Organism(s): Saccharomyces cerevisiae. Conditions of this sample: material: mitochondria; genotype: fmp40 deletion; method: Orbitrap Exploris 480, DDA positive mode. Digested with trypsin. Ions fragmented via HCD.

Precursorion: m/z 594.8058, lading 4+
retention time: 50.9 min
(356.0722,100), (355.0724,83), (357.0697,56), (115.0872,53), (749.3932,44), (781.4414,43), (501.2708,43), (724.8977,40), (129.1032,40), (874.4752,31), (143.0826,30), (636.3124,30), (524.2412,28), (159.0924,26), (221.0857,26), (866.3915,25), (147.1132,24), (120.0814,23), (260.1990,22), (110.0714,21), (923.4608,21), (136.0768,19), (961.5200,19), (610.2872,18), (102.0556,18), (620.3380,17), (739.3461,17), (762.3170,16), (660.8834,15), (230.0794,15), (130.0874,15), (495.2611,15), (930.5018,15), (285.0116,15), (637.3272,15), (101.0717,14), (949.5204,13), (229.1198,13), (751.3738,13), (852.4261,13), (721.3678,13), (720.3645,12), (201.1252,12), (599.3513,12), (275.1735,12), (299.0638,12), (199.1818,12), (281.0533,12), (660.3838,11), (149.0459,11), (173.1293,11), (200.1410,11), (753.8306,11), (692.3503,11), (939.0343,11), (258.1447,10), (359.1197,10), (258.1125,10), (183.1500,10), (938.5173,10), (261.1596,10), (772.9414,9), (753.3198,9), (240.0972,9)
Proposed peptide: AADNEQWLETLRPITHPEQK, 0.99
Modifications: none; Molecular formula: C104H162N30O34; Theoretical neutral mass: 2375.1870 Da; Share of listed intensity explained: 38%; Bond coverage: 11 of 19; Protein: GTPase MTG2, mitochondrial (MTG2, P38860); Organism: Saccharomyces cerevisiae; Order not fixed by the main ion series: N4-E5, T10-R12, P13-H16, P17-E18
Annotated peaks: y1+ at 147.1132, y2+ at 275.1735, y4+ at 501.2708, y8+ at 949.5204, y11++ at 660.3838, y12++ at 724.8977, y13++ at 781.4414, y14++ at 874.4752, y15++ at 938.5173, b2+ at 143.0826, b3+ at 258.1125, y1-H2O+ at 129.1032, y1-NH3+ at 130.0874, y2-NH3+ at 258.1447, y6-H2O+ at 721.3678, y13-NH3++ at 772.9414, b3-H2O+ at 240.0972, a2+ at 115.0872, int(DNE) at 359.1197, immonium Q at 101.0717, immonium E at 102.0556, immonium H at 110.0714, immonium W at 159.0924, y11++ isotope at 660.8834